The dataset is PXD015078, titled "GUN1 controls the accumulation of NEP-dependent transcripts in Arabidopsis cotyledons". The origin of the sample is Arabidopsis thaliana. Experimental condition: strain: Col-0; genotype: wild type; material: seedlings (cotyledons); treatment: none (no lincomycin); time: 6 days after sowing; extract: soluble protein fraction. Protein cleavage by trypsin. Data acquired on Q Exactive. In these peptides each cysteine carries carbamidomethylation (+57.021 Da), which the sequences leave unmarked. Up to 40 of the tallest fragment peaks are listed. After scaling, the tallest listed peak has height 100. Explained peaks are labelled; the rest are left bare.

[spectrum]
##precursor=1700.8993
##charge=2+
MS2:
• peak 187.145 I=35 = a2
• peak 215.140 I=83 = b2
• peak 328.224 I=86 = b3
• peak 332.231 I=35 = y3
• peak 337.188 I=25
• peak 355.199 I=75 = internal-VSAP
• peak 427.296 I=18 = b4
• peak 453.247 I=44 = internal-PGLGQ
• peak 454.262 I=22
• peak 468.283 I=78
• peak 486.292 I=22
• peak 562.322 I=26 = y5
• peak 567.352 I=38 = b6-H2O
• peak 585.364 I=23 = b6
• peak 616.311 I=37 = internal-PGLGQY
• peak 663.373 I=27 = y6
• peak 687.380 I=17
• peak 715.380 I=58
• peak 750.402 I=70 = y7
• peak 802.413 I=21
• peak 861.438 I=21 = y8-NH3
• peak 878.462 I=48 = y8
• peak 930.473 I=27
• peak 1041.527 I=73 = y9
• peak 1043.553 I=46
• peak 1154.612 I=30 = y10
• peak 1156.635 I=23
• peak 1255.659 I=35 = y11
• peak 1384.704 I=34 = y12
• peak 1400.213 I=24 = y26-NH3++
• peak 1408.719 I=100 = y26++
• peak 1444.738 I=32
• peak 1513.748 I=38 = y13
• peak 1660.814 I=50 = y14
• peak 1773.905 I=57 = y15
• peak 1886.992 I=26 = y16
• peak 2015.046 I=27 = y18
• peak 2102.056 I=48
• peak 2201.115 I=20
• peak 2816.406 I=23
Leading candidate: TLLVSAPGLGQYVSGAILFEETLYQSTTEGKK
Confidence: high, 99%
Modifications: none | Error: +0.8 ppm | Matched intensity: 71% | Cleavages seen: 18 of 31 | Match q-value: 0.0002 | Order not shown by the fragments: T1-L2, S5-A6, P7-S14, G15-A16, T28-E29, G30-K32